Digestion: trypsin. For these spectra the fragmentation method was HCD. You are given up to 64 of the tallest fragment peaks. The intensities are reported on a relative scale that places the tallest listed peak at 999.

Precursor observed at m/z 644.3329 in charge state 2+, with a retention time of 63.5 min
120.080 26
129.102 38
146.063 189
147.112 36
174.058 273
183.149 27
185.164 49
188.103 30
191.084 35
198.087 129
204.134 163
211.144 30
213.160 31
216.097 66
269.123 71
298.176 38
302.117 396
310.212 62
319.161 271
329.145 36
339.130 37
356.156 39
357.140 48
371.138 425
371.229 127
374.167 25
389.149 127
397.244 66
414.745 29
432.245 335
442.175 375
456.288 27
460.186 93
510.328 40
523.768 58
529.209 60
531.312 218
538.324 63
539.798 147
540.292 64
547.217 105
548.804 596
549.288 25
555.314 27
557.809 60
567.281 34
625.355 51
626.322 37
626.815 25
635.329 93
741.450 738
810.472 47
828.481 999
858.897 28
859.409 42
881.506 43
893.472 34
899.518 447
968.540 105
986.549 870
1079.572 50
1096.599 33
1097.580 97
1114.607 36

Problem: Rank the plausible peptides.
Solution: [+42.0106]-MQSASPIVIDGK
Estimated probability: 99%

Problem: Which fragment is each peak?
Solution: 147.11 = y(1), 204.13 = y(2), 319.16 = y(3), 432.25 = y(4), 531.31 = y(5), 741.45 = y(7), 371.23 = y(7)++, 828.48 = y(8), 414.75 = y(8)++, 899.52 = y(9), 986.55 = y(10), 1114.61 = y(11), 557.81 = y(11)++, 174.06 = b(1), 302.12 = b(2), 389.15 = b(3), 460.19 = b(4), 547.22 = b(5), 129.10 = y(1)-H2O, 810.47 = y(8)-H2O, 881.51 = y(9)-H2O, 968.54 = y(10)-H2O, 1096.60 = y(11)-H2O, 1097.58 = y(11)-NH3, 548.80 = y(11)-H2O++, 371.14 = b(3)-H2O, 442.18 = b(4)-H2O, 529.21 = b(5)-H2O, 146.06 = a(1), 635.33 = parent-H2O++, 183.15 = internal PI-CO, 185.16 = internal IV-CO, 188.10 = internal QS-CO, 198.09 = internal QS-H2O, 211.14 = internal PI, 213.16 = internal IV, 216.10 = internal QS, 298.18 = internal SPI, 310.21 = internal PIV, 374.17 = internal QSAS, 397.24 = internal SPIV, 538.32 = internal PIVID

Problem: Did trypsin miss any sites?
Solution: No missed cleavages.

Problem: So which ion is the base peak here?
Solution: You are looking at y(8) at m/z 828.481, which corresponds to the last 8 residues (SPIVIDGK), charge 1+.

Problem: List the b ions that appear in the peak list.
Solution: b1, b2, b3, b4 and b5.

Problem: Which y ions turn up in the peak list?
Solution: y1, y2, y3, y4, y5, y7, y8, y9, y10 and y11.